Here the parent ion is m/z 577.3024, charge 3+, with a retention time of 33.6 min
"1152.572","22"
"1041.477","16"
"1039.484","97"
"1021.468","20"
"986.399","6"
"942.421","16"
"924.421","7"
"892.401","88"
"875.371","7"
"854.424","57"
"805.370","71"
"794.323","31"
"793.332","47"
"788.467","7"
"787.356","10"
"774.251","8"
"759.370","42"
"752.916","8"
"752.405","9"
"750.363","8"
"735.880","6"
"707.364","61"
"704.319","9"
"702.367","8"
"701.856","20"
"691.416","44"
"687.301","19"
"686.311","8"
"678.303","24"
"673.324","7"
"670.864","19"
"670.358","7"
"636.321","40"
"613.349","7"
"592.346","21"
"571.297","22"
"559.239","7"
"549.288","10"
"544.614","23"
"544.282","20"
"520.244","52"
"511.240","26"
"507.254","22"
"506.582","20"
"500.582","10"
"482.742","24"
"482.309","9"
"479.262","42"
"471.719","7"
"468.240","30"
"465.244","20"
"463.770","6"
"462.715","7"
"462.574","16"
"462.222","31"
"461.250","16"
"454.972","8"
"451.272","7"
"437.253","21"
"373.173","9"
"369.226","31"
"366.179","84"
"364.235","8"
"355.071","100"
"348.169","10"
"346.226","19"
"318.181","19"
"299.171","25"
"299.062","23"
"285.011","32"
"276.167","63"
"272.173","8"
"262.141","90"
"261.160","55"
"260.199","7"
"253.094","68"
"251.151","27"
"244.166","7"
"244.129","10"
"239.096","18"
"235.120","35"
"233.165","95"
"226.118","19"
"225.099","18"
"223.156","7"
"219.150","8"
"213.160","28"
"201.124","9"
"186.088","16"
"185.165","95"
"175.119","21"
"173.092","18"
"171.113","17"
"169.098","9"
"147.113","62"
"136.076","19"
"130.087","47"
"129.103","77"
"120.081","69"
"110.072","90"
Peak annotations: 147.113 [y1 +K], 262.141 [y2 +D], 462.222 [y4 +AE], 704.319 [y6 +QN], 805.370 [y7 +T], 942.421 [y8 +H], 471.719 [y8^2], 1039.484 [y9 +P], 520.244 [y9^2], 1152.572 [y10 +L], 701.856 [y12^2 +HL], 468.240 [y12^3], 759.370 [y13^2 +D], 506.582 [y13^3], 544.282 [y14^3 +L], 213.160 [b2 +VL], 465.244 [b4 +DH], 691.416 [b6 +LL], 788.467 [b7 +P], 670.358 [b12^2], 129.103 [y1-H2O], 130.087 [y1-NH3], 244.129 [y2-H2O], 373.173 [y3-H2O], 559.239 [y5-NH3], 686.311 [y6-H2O], 687.301 [y6-NH3], 787.356 [y7-H2O], 924.421 [y8-H2O], 462.715 [y8-H2O^2], 1021.468 [y9-H2O], 511.240 [y9-H2O^2], 750.363 [y13-H2O^2], 185.165 [a2], 437.253 [a4], 571.297 [precursor-H2O^3], 364.235 [HLL internal], 366.179 [LDH internal], 479.262 [LDHL internal], 110.072 [Imm-H], 544.614 [y14^3 isotope]
Peptide candidates:
- VLDHLLPHTQNAEDK: secure
Elemental formula: C75H120N22O25
Precursor error: +3.4 ppm
Cleavages seen: 13 of 14
Source protein: E3 ubiquitin-protein ligase HUWE1 (HUWE1, Q7Z6Z7)
Location: 2112-2126
Species: Homo sapiens
Measured neutral mass: 1728.885 Da
Order not fixed by the main ion series: Q10-N11

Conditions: The sample originates from Homo sapiens. Fragmentation mode: HCD.